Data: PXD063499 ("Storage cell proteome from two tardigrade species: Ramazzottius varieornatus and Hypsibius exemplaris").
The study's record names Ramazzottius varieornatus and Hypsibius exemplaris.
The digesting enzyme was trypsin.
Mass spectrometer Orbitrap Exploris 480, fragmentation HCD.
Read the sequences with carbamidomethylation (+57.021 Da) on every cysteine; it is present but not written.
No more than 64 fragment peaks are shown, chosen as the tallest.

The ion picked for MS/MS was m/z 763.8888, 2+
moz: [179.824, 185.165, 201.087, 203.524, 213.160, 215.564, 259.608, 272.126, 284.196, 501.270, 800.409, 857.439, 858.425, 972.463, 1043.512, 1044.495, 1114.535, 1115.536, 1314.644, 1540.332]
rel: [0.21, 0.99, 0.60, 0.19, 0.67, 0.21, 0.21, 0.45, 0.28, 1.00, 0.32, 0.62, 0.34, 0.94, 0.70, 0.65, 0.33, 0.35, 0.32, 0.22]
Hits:
#1 IVAEAAN[+0.9840]GPTTPAADK (confidence 98%)
Elemental formula: C65H107N17O25 | Monoisotopic mass: 1525.7624 Da | Mass error: +0.4 ppm | Share of listed intensity explained: 76% | Backbone bonds with an ion: 8 of 15 | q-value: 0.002 | Order not fixed by the main ion series: I1-V2, P9-T11, P12-K16
Marked peaks: 185.165 [a2], 201.087 [internal-AE], 213.160 [b2], 272.126 [internal-AEA], 284.196 [b3], 501.270 [y5], 800.409 [y8], 857.439 [y9], 972.463 [y10], 1043.512 [y11], 1114.535 [y12], 1115.536 [y12 13C]